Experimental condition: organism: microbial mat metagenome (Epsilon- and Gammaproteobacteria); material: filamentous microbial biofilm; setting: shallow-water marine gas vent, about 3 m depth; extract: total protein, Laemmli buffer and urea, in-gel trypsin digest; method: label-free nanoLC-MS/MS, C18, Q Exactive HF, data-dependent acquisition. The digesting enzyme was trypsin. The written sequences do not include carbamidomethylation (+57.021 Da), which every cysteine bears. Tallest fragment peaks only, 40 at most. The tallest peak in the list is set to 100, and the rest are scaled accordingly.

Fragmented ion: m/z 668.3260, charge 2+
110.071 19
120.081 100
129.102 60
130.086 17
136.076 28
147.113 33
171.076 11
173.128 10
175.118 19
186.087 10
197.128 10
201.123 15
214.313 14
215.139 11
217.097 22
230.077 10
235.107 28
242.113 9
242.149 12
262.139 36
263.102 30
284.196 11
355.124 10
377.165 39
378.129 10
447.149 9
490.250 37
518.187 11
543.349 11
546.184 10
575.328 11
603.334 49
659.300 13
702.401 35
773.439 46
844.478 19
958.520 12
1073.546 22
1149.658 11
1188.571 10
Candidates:
1) FDDNAAVIIDDK | almost certain, 99%
Chemical formula: C58H90N14O22
Theoretical neutral mass: 1334.6354 Da
Explained intensity: 72%
Bonds covered: 11 of 11
Observed mass: 1334.637 Da
Peaks accounted for: 147.113 -> y1; 262.139 -> y2; 377.165 -> y3; 490.250 -> y4; 603.334 -> y5; 702.401 -> y6; 773.439 -> y7; 844.478 -> y8; 958.520 -> y9; 1073.546 -> y10; 1188.571 -> y11; 263.102 -> b2; 378.129 -> b3; 129.102 -> y1-H2O; 130.086 -> y1-NH3; 546.184 -> b5-NH3; 235.107 -> a2; 186.087 -> int. NA; 230.077 -> int. DN; 242.149 -> int. AAV; 284.196 -> int. AVI; 120.081 -> imm F